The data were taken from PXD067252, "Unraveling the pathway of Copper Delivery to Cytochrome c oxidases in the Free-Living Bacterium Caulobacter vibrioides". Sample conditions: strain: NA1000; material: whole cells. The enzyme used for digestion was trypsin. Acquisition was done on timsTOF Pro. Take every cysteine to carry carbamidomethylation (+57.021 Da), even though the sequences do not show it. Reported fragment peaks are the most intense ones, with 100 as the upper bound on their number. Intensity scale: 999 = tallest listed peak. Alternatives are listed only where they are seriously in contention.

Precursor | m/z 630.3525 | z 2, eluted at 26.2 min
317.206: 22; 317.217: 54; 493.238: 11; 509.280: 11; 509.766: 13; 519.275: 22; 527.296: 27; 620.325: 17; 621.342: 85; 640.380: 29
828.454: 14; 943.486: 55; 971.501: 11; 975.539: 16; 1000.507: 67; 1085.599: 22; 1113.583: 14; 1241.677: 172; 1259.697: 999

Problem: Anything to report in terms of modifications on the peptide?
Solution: None to report.

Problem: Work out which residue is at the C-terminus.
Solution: K, that is, lysine.

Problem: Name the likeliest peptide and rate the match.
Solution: QRLEITSDGLK (confidence 0.99)

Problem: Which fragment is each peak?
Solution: 1259.697 -> precursor | 621.342 -> precursor-H2O++ | 1000.507 -> b9 | 943.486 -> b8 | 317.217 -> y3 | 640.380 -> b5 | 527.296 -> b4 | 519.275 -> y5 | 1085.599 -> a10 | 620.325 -> y6 | 975.539 -> y9 | 828.454 -> b7 | 1113.583 -> b10 | 509.280 -> b4-H2O